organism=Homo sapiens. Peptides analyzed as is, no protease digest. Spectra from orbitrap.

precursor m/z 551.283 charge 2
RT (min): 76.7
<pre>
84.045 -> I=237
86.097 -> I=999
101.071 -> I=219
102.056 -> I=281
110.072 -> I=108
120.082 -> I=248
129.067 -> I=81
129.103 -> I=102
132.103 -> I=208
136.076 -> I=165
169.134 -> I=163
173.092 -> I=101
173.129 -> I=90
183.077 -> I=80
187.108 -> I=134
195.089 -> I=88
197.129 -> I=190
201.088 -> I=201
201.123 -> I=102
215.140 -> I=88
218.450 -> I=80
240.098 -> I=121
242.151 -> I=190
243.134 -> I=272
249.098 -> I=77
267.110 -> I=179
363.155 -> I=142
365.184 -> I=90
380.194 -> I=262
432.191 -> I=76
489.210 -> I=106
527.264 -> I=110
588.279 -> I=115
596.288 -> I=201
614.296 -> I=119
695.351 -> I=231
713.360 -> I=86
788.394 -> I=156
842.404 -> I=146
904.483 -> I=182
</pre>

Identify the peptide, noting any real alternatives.
EHLFSVEQI
Chance of being right: 0.99

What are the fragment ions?
| m/z | ion |
|---|---|
| 84.045 | imm. E-H2O |
| 86.097 | imm. L/I |
| 101.071 | imm. Q |
| 102.056 | a(1) |
| 110.072 | imm. H |
| 120.082 | imm. F |
| 132.103 | y(1) |
| 187.108 | internal SV |
| 242.151 | y(2)-H2O |
| 243.134 | y(2)-NH3 |
| 249.098 | b(2)-H2O |
| 267.110 | b(2) |
| 380.194 | b(3) |
| 527.264 | b(4) |
| 596.288 | b(5)-H2O |
| 614.296 | b(5) |
| 695.351 | b(6)-H2O |
| 713.360 | b(6) |
| 842.404 | b(7) |